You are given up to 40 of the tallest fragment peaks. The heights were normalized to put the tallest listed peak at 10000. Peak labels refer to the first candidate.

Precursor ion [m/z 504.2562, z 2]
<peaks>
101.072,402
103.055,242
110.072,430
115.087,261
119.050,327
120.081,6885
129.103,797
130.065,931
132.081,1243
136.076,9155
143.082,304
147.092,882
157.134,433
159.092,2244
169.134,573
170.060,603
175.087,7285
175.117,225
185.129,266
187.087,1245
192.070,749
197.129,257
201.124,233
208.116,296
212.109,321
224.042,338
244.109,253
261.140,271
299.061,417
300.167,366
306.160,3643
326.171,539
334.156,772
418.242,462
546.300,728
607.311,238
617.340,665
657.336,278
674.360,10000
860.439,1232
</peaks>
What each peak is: 101.07 is Q immonium; 120.08 is F immonium; 159.09 is W immonium; 244.11 is int(WG); 300.17 is y_2-NH3; 306.16 is a_2; 334.16 is b_2; 418.24 is y_3; 546.30 is y_4; 617.34 is y_5; 657.34 is y_6-NH3; 674.36 is y_6; 860.44 is y_7
Candidate sequences: {"FWGAQTQR[+14.0157]": "75%"}
Neutral mass: 1006.498 Da

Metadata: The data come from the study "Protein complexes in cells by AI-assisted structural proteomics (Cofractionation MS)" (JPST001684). Taxonomy: Bacillus subtilis subsp. subtilis str. 168. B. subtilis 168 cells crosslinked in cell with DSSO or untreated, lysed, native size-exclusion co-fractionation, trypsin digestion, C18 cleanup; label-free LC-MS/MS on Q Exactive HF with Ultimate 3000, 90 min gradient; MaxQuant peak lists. Experimental condition: strain: 168. Digested with trypsin.